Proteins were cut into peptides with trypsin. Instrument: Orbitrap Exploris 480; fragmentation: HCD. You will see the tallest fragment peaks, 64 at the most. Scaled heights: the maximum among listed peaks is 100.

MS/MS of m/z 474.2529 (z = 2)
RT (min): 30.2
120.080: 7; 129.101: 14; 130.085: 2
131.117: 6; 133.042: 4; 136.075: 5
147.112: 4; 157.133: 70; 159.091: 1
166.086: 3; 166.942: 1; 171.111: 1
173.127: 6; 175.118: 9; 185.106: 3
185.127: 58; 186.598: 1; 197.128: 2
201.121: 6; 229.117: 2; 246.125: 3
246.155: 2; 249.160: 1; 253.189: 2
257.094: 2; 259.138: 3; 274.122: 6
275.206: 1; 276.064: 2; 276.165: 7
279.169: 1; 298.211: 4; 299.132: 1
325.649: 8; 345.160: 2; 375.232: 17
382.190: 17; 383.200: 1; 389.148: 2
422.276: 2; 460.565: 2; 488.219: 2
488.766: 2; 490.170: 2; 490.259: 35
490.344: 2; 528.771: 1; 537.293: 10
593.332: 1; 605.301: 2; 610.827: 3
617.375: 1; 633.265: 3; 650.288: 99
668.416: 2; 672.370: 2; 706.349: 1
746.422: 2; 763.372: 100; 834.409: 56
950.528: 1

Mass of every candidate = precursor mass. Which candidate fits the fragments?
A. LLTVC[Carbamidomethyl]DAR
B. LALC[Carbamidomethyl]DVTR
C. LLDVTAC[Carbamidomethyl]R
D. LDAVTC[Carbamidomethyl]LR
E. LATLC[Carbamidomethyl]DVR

B fits best. b and y ions that find a matching peak: 3 for A, 11 for B, 2 for C, 3 for D and 5 for E.

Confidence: very strong, 99%
Peak annotations: 133.042 Imm-C(cam); 157.133 a2; 173.127 int. VT-CO; 175.118 y1; 185.127 b2; 201.121 int. VT; 246.125 int. LC[Carbamidomethyl]-CO; 259.138 y2-NH3; 274.122 int. LC[Carbamidomethyl]; 276.064 int. C[Carbamidomethyl]D; 276.165 y2; 298.211 b3; 325.649 y5 2+; 345.160 int. ALC[Carbamidomethyl]; 375.232 y3; 382.190 y6 2+; 389.148 int. LC[Carbamidomethyl]D; 490.259 y4; 633.265 y5-NH3; 650.288 y5; 763.372 y6; 834.409 y7